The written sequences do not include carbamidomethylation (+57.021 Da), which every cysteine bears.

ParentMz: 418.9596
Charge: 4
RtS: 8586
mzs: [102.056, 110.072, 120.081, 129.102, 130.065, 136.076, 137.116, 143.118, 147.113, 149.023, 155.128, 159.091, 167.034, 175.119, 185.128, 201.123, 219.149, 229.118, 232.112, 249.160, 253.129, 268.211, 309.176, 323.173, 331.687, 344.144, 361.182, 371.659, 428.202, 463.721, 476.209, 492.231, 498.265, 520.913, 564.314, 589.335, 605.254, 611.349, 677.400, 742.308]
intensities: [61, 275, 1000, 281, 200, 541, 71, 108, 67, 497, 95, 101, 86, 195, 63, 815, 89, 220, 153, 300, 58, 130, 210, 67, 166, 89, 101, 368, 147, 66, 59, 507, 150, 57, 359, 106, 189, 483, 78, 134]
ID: LKDWFGALHEDAN[+0.9840]R
Certainty: 99%
Competing matches: n/a
Chemical formula: C75H109N21O23 | Monoisotopic mass: 1671.8005 Da | Mass error: +5.2 ppm | Matched intensity: 37% | Bond coverage: 8 of 13 | Source protein: Testican-1 (SPOCK1, Q08629) | Organism: Homo sapiens | Observed mass: 1671.809 Da
Fragment assignments: Imm-E at 102.056, Imm-H at 110.072, Imm-F at 120.081, Imm-W at 159.091, y1 at 175.119, y3 at 361.182, y6(2+) at 371.659, y7(2+) at 428.202, y8(2+) at 463.721, y4 at 476.209, y9(2+) at 492.231, y5 at 605.254, y6 at 742.308

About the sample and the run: This sample is of Homo sapiens origin. Sample details: material: prostate tissue (FFPE); method: Super-SILAC spike-in, Q Exactive; extract: whole cell protein extract, FASP, SAX fractionated. The peptides come from proteins digested with trypsin. The data were collected using HCD fragmentation.